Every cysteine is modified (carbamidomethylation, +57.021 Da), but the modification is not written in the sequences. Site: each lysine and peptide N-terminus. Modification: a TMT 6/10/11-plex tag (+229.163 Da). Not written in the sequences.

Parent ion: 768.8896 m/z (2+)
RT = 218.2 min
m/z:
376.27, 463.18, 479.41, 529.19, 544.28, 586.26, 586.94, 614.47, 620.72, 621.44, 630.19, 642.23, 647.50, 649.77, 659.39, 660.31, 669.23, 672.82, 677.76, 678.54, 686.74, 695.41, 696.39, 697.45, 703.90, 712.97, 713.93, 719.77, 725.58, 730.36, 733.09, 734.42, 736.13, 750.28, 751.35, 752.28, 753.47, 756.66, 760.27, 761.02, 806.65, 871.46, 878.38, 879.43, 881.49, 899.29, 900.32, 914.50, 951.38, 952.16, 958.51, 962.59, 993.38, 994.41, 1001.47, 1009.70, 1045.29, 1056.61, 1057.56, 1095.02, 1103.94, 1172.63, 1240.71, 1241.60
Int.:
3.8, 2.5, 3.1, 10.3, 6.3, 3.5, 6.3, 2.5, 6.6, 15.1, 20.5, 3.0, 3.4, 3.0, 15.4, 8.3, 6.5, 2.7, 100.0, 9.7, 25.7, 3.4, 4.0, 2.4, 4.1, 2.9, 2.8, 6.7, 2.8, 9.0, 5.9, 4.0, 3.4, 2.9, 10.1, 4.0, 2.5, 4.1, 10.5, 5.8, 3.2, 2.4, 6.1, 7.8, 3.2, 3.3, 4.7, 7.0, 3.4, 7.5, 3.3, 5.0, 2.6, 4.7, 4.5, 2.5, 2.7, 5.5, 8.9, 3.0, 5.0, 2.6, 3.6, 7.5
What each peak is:
mz,ion
463.18,y4-18
544.28,b3
642.23,b4-17
659.39,b4
660.31,b4 isotope
878.38,y8
993.38,y9
1056.61,b8
1240.71,b10-18
1241.60,b10-17
Candidate sequences:
* SNLDPSNVDSLF (0.65)
Precursor neutral mass: 1535.765 Da

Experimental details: Derived from Rattus norvegicus. Conditions of this sample: strain: Han Wistar (RjHan:WI); time: 12 weeks on diet; diet: CDAA and CSAA animals mixed in one TMT plex. The peptides come from proteins digested with trypsin. The peptide ions were fragmented by CID; the mass spectrometer was Orbitrap Fusion Lumos. Low-resolution MS/MS; allow 0.5 m/z on fragment masses.